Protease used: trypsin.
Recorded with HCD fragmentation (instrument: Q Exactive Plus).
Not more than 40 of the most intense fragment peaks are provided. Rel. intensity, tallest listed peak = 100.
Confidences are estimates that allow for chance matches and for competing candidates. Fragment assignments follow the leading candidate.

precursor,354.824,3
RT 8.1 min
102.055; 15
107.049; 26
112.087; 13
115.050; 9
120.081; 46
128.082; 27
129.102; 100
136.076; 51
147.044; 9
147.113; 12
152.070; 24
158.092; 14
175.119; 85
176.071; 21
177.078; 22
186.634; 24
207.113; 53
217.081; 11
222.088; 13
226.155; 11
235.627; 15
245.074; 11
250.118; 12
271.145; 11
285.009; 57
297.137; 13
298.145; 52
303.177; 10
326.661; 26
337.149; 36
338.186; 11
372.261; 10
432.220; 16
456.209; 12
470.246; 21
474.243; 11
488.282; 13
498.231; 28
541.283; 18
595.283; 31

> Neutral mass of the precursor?
1061.450 Da, found by subtracting 1.00728 from the m/z and multiplying the difference by 3.

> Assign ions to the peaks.
175.119 -> y1 +R; 470.246 -> y4 +GTH; 235.627 -> y4^2+; 541.283 -> y5 +A; 271.145 -> y5^2+; 158.092 -> y1-17; 326.661 -> y6-18^2+; 250.118 -> a2; 102.055 -> Imm-E; 112.087 -> Imm-R-17; 136.076 -> Imm-Y

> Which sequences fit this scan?
* NYDEAGTHR [0.99]

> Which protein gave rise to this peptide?
COP9 signalosome complex subunit 2 (AXG93_3719s1030, A0A176VM67), residues 261 to 269.

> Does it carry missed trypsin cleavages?
The peptide contains none.

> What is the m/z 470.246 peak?
Peak at m/z 470.246, assigned y4: the last 4 residues (GTHR), charge 1+.

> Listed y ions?
y1, y4 and y5.